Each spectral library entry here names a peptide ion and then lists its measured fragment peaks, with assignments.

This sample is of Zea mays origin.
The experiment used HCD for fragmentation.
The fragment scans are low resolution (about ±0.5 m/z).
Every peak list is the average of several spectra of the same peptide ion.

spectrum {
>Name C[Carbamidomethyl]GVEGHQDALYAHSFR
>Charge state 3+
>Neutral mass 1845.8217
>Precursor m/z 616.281
	173.1, 100.0
	136.1, 80.6 [immonium Y]
	780.3, 64.3 [y6]
	333.0, 52.6
	129.1, 49.9
	610.4, 46.4 [precursor-H2O³⁺]
	546.2, 41.5 [y4]
	201.1, 39.5
	218.0, 37.7 [b2]
	187.1, 35.8
	317.0, 34.8 [b3]
	244.1, 33.9
	409.2, 33.5 [y3]
	442.1, 33.1 [b8²⁺]
	147.2, 30.6
	273.7, 30.4 [y4²⁺]
	766.2, 30.1 [y13²⁺]
	1030.5, 29.8
	893.4, 28.5 [y7]
	1207.5, 28.0 [y10]
	175.2, 27.5 [y1]
	674.0, 27.3
	539.0, 27.2
	159.1, 27.1
	1079.5, 25.0 [y9]
	130.1, 24.9
	186.1, 24.3
	691.4, 24.1
	432.2, 24.0
	1029.6, 23.6
	701.4, 23.3 [y12²⁺]
	215.1, 22.7
	781.3, 22.5 [y6 iso1]
	470.2, 22.3
	315.1, 21.9
	185.1, 21.9
	390.7, 21.6 [y6²⁺]
	954.3, 20.9 [b9]
	127.0, 20.9
	477.6, 19.9 [b9²⁺]
	284.2, 19.2
	110.2, 18.9
	433.2, 18.3
	529.3, 18.1
	289.1, 17.5 [a3]
	1017.3, 17.4
	844.1, 17.2 [y15²⁺]
	1080.4, 17.1 [y9 iso1]
	675.2, 17.0
	340.9, 16.7
	596.0, 16.5
	576.5, 16.4
	1067.5, 16.3 [b10]
	870.4, 16.3
	673.0, 16.2 [y11²⁺]
	520.4, 16.0
	774.5, 15.8
	158.1, 15.8 [y1-NH3]
	1018.3, 15.6
	946.4, 15.5 [y8-H2O]
	120.1, 15.3 [immonium F]
	219.1, 14.7
	316.1, 14.7
	243.1, 14.5
}
Certainty: secure, 99%

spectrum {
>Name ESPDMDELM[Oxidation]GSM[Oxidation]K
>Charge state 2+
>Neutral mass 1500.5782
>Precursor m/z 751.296
	643.5, 100.0 [y11²⁺]
	213.2, 85.2
	611.5, 69.2
	878.5, 41.2
	459.2, 40.5
	634.4, 39.7 [y11-H2O²⁺]
	942.5, 38.6 [y8]
	438.3, 31.4 [y4]
	1009.5, 30.0
	411.2, 29.5 [b4-H2O]
	585.3, 26.8 [y5]
	1124.5, 26.1
	1073.5, 26.1 [y9]
	698.4, 25.6 [y6]
	521.3, 24.9
	827.5, 24.0 [y7]
	763.5, 23.8
	1188.6, 23.3 [y10]
	185.1, 20.8
	374.2, 19.9
	129.4, 19.7
	588.4, 17.1
	834.5, 15.1
	570.4, 15.1
	344.2, 15.0
	171.1, 14.9
	733.4, 14.8
	199.1, 14.5 [b2-H2O]
	699.4, 14.3 [y6 iso1]
	189.2, 14.1 [a2]
	1221.6, 13.9
	147.1, 13.6 [y1]
	943.5, 13.1 [y8 iso1]
	833.5, 12.9
	602.5, 12.8
	1125.6, 12.1
	1189.5, 11.8 [y10 iso1]
	814.5, 11.7
	879.4, 11.6
	294.3, 11.6 [y2]
	835.5, 11.4
	579.5, 11.3
	1010.5, 10.7
	542.3, 10.2 [b5-H2O]
	136.0, 10.1
	1060.6, 9.4
	439.3, 9.3 [y4 iso1]
	441.2, 9.1
	1285.6, 8.9 [y11]
	457.3, 8.8
	1074.6, 8.8 [y9 iso1]
	381.3, 8.7 [y3]
	230.2, 8.7
	217.1, 8.2 [b2]
	945.6, 8.2
	701.4, 8.2
	393.2, 7.7
	130.1, 7.5
	460.2, 7.4
	657.4, 7.2 [b6-H2O]
	745.5, 7.1
	635.5, 6.8
	358.2, 6.7
	809.5, 6.6 [y7-H2O]
}
Certainty: secure, 99%